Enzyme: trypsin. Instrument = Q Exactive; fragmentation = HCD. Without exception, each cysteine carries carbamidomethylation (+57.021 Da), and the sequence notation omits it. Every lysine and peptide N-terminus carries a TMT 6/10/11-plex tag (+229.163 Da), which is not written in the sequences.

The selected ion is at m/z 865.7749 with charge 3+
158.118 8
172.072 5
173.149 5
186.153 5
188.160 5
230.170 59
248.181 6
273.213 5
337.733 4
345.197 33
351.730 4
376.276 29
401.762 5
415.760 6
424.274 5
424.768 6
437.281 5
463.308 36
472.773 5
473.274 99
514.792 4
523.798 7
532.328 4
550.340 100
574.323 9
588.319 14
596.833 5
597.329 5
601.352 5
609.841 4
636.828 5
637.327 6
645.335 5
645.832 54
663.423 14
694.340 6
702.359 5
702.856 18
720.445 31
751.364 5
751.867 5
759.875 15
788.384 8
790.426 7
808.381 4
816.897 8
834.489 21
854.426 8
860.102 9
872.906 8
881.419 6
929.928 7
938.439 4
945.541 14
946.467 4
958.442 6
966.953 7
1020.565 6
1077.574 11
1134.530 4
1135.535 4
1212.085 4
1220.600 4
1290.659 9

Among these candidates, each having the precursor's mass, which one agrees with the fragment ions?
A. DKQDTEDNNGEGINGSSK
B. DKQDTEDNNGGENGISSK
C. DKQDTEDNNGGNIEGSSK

Choose B, DKQDTEDNNGGENGISSK. b and y ions that find a matching peak: 19 for A, 23 for B and 18 for C.

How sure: confident, 99%
Assigned peaks:
376.276	y1 +K
463.308	y2 +S
550.340	y3 +S
663.423	y4 +I
720.445	y5 +G
834.489	y6 +N
1077.574	y9 +GGE
345.197	b1 +D
351.730	b2(2+) +K
415.760	b3(2+) +Q
945.541	b4 +D
473.274	b4(2+)
523.798	b5(2+) +T
588.319	b6(2+) +E
1290.659	b7 +D
645.832	b7(2+)
702.856	b8(2+) +N
759.875	b9(2+) +N
788.384	b10(2+) +G
816.897	b11(2+) +G
881.419	b12(2+) +E
938.439	b13(2+) +N
966.953	b14(2+) +G
532.328	y3-H2O
514.792	b5-H2O(2+)
636.828	b7-H2O(2+)
694.340	b8-NH3(2+)
751.364	b9-NH3(2+)
808.381	b11-NH3(2+)
872.906	b12-NH3(2+)
929.928	b13-NH3(2+)
958.442	b14-NH3(2+)
860.102	prec-NH3(3+)
172.072	internal NG
601.352	internal KQD
230.170	tag ion
637.327	b7-H2O(2+) iso1
751.867	b9-NH3(2+) iso1